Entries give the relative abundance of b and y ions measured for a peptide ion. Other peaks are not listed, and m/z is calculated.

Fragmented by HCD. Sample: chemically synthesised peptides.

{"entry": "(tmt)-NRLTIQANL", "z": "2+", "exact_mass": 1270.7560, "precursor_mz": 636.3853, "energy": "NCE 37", "ions": [[132.102, 0.070, "y1"], [246.145, 0.160, "y2"], [317.182, 0.020, "y3"], [344.213, 0.040, "b1"], [357.727, 0.130, "b4²⁺"], [414.269, 0.130, "b5²⁺"], [445.241, 0.020, "y4"], [478.298, 1.000, "b6²⁺"], [500.314, 0.270, "b2"], [513.817, 0.420, "b7²⁺"], [558.325, 0.020, "y5"], [570.838, 0.580, "b8²⁺"], [613.398, 0.040, "b3"], [714.446, 0.070, "b4"], [827.530, 0.100, "b5"], [955.589, 0.140, "b6"], [1026.626, 0.070, "b7"], [1140.669, 0.020, "b8"]]}

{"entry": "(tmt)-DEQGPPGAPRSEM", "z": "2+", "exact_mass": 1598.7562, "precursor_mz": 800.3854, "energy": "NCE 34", "ions": [[150.058, 0.040, "y1"], [345.197, 1.000, "b1"], [366.133, 0.020, "y3"], [471.229, 0.080, "y9²⁺"], [474.240, 0.650, "b2"], [522.234, 0.010, "y4"], [602.298, 0.490, "b3"], [617.823, 0.080, "b10²⁺"], [619.287, 0.220, "y5"], [659.320, 0.610, "b4"], [661.339, 0.120, "b11²⁺"], [690.324, 0.050, "y6"], [725.860, 0.050, "b12²⁺"], [747.345, 0.050, "y7"], [756.373, 0.120, "b5"], [844.398, 0.100, "y8"], [853.425, 0.010, "b6"], [910.447, 0.140, "b7"], [941.451, 0.130, "y9"], [981.484, 0.220, "b8"], [998.472, 0.120, "y10"], [1078.537, 0.020, "b9"], [1126.531, 0.050, "y11"], [1255.574, 0.060, "y12"]]}

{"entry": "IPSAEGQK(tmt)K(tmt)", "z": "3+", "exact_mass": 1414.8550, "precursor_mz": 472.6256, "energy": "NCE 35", "ions": [[211.144, 0.030, "b2"], [367.270, 0.050, "y2²⁺"], [376.276, 0.110, "y1"], [431.300, 0.050, "y3²⁺"], [459.810, 0.340, "y4²⁺"], [524.332, 0.250, "y5²⁺"], [559.850, 0.420, "y6²⁺"], [603.366, 1.000, "y7²⁺"], [651.893, 0.250, "y8²⁺"]]}

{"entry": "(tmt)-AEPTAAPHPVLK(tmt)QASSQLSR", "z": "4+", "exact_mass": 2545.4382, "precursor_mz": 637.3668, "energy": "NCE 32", "ions": [[175.119, 0.030, "y1"], [430.250, 0.070, "b2"], [502.772, 0.250, "b8²⁺"], [514.977, 0.070, "y12³⁺"], [557.671, 0.020, "b12³⁺"], [560.663, 0.040, "y13³⁺"], [593.014, 0.120, "y14³⁺"], [600.357, 0.010, "b13³⁺"], [600.832, 0.020, "b10²⁺"], [616.693, 0.020, "y15³⁺"], [617.359, 0.060, "y9²⁺"], [624.037, 0.010, "b14³⁺"], [628.350, 0.040, "b4"], [673.901, 0.080, "y10²⁺"], [677.358, 0.030, "y6"], [699.387, 0.170, "b5"], [706.406, 0.020, "y18³⁺"], [723.435, 0.050, "y11²⁺"], [724.744, 0.020, "b17³⁺"], [748.395, 0.010, "y7"], [770.425, 0.380, "b6"], [771.962, 1.000, "y12²⁺"], [791.449, 0.010, "b19³⁺"], [840.491, 0.060, "y13²⁺"], [876.453, 0.020, "y8"], [889.018, 0.090, "y14²⁺"], [1004.536, 0.030, "b8"]]}